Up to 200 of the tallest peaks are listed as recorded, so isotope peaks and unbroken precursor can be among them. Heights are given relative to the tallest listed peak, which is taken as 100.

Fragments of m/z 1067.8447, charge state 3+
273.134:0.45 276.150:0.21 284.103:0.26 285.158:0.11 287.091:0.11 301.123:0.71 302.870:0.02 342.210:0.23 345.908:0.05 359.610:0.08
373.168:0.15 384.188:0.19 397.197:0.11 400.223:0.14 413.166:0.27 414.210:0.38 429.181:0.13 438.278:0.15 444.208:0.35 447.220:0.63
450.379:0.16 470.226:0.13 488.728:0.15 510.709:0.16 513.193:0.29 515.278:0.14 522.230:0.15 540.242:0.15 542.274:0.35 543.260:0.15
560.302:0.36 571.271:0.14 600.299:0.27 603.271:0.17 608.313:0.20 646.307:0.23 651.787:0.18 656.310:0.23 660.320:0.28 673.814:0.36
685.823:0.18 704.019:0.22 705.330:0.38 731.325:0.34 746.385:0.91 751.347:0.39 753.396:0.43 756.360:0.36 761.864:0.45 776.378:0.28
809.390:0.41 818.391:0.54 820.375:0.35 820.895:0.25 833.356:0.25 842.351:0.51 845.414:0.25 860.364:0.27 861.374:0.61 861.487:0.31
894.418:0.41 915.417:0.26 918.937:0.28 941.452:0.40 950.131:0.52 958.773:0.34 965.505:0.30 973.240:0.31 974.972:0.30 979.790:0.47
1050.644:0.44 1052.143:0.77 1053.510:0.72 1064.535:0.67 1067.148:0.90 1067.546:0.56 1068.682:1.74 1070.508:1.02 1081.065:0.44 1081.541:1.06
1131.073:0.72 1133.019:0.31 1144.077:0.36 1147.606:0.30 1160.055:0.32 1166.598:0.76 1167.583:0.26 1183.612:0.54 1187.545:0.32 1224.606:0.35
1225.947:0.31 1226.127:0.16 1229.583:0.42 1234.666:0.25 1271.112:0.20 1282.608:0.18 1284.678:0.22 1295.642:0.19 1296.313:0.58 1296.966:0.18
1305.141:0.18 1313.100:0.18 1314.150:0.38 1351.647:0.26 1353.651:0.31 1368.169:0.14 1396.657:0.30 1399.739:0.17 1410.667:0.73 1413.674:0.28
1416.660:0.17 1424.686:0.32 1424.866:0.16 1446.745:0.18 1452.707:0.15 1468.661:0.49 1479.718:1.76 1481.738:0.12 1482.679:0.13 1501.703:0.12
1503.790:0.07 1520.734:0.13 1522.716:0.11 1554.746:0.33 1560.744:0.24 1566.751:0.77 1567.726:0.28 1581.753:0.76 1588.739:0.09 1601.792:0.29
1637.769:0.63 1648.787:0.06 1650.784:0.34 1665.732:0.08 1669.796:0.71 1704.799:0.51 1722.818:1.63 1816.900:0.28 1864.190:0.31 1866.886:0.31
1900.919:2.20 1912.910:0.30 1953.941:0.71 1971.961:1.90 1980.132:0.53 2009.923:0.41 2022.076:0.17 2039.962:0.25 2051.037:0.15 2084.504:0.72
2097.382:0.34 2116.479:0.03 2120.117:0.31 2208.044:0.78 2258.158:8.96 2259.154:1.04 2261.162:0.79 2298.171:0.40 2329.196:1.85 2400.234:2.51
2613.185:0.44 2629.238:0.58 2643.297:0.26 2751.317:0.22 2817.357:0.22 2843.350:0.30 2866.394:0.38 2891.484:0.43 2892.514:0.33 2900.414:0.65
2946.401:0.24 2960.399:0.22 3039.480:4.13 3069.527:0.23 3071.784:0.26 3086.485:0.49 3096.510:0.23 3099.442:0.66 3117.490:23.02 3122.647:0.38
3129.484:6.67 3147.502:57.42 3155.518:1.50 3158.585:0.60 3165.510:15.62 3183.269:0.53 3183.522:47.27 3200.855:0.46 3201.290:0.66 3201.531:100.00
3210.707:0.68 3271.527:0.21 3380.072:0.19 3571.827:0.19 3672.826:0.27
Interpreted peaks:
273.13  a2+
276.15  y2+
284.10  b2-NH3+
373.17  y3-NH3+
414.21  b3+
447.22  y4+
542.27  b4+
560.30  y5+
656.31  b9-NH3++
705.33  b5+
746.39  y6+
761.86  b11++
809.39  b12-H2O++
818.39  b12++
1224.61  y10+
1313.10  b21-NH3++
1479.72  y13+
1522.72  b11+
1566.75  y14+
1704.80  b13-H2O+
1722.82  b13+
1816.90  y16+
3201.53  prec+
Best candidate: NWIQYK[+162.0528]EGFGHLSPTGTTEFWLGNEK
Probability: 30%
Runners-up: none of these, 70%
Measured neutral mass: 3200.512 Da

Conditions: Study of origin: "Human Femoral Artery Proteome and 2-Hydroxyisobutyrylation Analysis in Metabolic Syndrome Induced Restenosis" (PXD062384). The sample was sourced from Homo sapiens. Cleaved with trypsin. Spectra were acquired on timsTOF Pro. Note that fragments of known charge are reported as if singly charged.